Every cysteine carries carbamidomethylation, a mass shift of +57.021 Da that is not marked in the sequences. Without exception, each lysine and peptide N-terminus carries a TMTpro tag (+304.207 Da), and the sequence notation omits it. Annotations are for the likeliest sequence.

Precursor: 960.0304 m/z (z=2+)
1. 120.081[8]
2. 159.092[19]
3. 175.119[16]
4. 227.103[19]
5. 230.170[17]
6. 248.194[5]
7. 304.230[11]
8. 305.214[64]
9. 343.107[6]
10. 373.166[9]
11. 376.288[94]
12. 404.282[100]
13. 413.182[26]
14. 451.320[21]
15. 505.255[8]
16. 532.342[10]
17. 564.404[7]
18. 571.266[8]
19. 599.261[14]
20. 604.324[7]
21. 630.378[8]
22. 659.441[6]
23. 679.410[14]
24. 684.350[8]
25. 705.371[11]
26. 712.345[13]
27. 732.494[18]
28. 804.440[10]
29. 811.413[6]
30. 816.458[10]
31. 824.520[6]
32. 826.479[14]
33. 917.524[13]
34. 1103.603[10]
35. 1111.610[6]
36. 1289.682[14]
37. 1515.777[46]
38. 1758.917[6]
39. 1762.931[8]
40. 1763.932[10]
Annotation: immonium W 159.092, y1 175.119, int. PE 227.103, cleaved tag 305.214, int. WW 373.166, a1 376.288, b1 404.282, int. PEW 413.182, y4 505.255, int. PEWW 599.261, y5 604.324, b3 630.378, y6 705.371, int. PEWWL 712.345, y7 804.440, int. PEWWLV 811.413, b4 816.458, y8 917.524, y9 1103.603, y10 1289.682, y12 1515.777
Peptide: VPEWWLVTVGCIR
Probability correct: 0.99
Molecular formula: C84[13C]7H140N20[15N]2O21S; Explained intensity: 73%; Bonds covered: 9 of 12; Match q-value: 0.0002; Neutral mass: 1918.046 Da; Order not shown by the fragments: P2-E3, G10-I12

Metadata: The origin of the sample is Rattus norvegicus. Sample details: strain: Wistar (RjHan:WI), male; material: liver; fraction: 1. Proteolytic enzyme: trypsin. Instrument: Q Exactive HF; fragmentation: HCD.